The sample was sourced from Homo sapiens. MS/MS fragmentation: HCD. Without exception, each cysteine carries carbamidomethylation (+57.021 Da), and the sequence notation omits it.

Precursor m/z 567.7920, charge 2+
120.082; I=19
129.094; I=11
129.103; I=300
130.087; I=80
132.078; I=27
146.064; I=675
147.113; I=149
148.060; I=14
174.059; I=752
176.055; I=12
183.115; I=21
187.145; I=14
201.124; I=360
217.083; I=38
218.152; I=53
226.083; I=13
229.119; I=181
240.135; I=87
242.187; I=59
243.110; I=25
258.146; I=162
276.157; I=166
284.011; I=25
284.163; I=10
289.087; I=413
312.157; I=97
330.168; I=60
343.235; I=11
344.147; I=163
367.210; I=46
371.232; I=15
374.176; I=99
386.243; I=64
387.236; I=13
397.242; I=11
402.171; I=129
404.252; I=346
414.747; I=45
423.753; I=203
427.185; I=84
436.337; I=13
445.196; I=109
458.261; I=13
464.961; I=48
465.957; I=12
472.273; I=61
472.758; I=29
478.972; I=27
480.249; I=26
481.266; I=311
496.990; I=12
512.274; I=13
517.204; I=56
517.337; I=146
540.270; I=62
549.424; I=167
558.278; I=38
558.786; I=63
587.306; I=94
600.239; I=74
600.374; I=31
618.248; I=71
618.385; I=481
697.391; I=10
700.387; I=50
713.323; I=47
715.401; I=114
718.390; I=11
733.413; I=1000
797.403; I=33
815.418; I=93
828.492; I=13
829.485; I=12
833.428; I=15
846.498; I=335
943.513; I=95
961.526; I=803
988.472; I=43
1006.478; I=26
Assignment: [+42.0106]-MDLDTIKEK (confidence 99%)
Source protein: Complexin-4 (CPLX4, Q7Z7G2)
Protein positions: 133-141
Protein's organism: Homo sapiens
Observed mass: 1133.569 Da
Stretches of unproven order: none
Peaks accounted for: y6 = 733.413; y8 = 961.526; b1 = 174.059; a1 = 146.064; y5 = 618.385; b2 = 289.087; int(DL-CO) = 201.124; y3 = 404.252; y7 = 846.498; y8++ = 481.266; y1-H2O = 129.103; y7++ = 423.753; int(DL) = 229.119; y2 = 276.157; int(DLD) = 344.147; y2-H2O = 258.146; y1 = 147.113; y4 = 517.337; b3 = 402.171; y6-H2O = 715.401; int(DLDT) = 445.196; a3 = 374.176; int(LDT-H2O) = 312.157; y8-H2O = 943.513; y1-NH3 = 130.087; b5-H2O = 600.239; b5 = 618.248; y3-H2O = 386.243; parent-H2O++ = 558.786; int(LDT) = 330.168; int(IK) = 242.187; b4 = 517.204; b6-H2O = 713.323; y6++ = 367.210; y7-H2O++ = 414.747; b8 = 988.472; int(DT) = 217.083; y5-H2O = 600.374; y8-NH3++ = 472.758; int(IKE) = 371.232; y7-H2O = 828.492; int(DTIK) = 458.261; int(TIK) = 343.235